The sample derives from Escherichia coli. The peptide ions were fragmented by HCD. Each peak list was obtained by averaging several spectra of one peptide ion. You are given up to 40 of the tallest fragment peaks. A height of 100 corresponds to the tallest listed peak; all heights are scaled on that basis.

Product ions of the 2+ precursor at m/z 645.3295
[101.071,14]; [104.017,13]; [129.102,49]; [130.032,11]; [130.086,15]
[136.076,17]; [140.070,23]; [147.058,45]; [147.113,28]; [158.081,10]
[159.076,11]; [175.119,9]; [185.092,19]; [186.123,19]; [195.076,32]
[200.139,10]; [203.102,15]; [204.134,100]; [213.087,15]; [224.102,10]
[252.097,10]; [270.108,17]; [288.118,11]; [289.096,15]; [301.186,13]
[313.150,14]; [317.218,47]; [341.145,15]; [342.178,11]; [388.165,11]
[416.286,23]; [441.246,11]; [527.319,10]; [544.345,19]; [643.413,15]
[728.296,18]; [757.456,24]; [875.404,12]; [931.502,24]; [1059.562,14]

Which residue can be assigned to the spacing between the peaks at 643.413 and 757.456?
The gap is 114.043, which matches asparagine (N), residue mass 114.043.

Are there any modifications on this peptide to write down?
Reportable modification: yes; propionamide on C5.

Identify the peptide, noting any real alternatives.
1. ETGAC(pam)NVQVIGK (0.99)

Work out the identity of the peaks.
{"101.071": "Imm-Q", "129.102": "y(1)-H2O", "130.086": "y(1)-NH3", "147.113": "y(1)", "159.076": "internal TG", "186.123": "y(2)-H2O", "203.102": "a(2)", "204.134": "y(2)", "213.087": "b(2)-H2O", "270.108": "b(3)-H2O", "288.118": "b(3)", "289.096": "internal C(pam)N", "317.218": "y(3)", "341.145": "b(4)-H2O", "342.178": "internal NVQ", "388.165": "internal C(pam)NV", "416.286": "y(4)", "441.246": "internal NVQV", "527.319": "y(5)-NH3", "544.345": "y(5)", "643.413": "y(6)", "728.296": "b(7)-H2O", "757.456": "y(7)", "931.502": "y(8)", "1059.562": "y(10)"}

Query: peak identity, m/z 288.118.
The signal at m/z 288.118 corresponds to b(3), namely the first 3 residues (ETG), charge 1+.

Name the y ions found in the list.
y1, y2, y3, y4, y5, y6, y7, y8 and y10.

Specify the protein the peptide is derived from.
RNA-binding protein YhbY (yhbY, P0AGK4), residues 69 to 80.